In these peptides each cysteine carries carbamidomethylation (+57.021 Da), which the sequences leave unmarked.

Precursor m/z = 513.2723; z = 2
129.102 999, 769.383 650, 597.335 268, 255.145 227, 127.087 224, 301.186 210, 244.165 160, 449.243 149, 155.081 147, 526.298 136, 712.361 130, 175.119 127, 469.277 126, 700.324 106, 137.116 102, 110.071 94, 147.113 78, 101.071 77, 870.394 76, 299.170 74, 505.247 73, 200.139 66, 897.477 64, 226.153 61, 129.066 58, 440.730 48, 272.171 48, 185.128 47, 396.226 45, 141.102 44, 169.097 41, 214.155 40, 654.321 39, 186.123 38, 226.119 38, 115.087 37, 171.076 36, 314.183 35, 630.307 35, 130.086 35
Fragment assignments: a2 101.071 | internal-GP-CO 127.087 | b2 129.066 | y1-H2O 129.102 | y1-NH3 130.086 | internal-PA-CO 141.102 | y1 147.113 | internal-GP 155.081 | internal-PA 169.097 | internal-KG 186.123 | internal-AK 200.139 | internal-AGP 226.119 | y2-H2O 226.153 | y2 244.165 | y7²⁺ 299.170 | y3 301.186 | b4 314.183 | y10-NH3²⁺ 440.730 | y10²⁺ 449.243 | y5 469.277 | y6 526.298 | y7 597.335 | b8 654.321 | y8 712.361 | y9 769.383 | y10 897.477
First choice: GAKGDAGPAGPK, 0.99
Chemical formula: C43H72N14O15
Monoisotopic mass: 1024.5302 Da
Precursor error: -0.1 ppm
Intensity explained: 79%
Bond coverage: 10 of 11
From protein: Collagen alpha-1(I) chain (COL1A1, P02452)
Organism: Homo sapiens
Residues the ladder does not order: G1-A2

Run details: The sample was prepared from Homo sapiens. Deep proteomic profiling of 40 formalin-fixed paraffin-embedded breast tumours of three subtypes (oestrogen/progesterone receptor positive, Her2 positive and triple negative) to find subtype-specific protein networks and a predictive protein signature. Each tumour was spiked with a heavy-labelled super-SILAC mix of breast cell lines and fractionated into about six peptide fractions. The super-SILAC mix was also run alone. The sample: material: breast tumour tissue (FFPE) spiked with super-SILAC mix. Fragment ions were generated by HCD.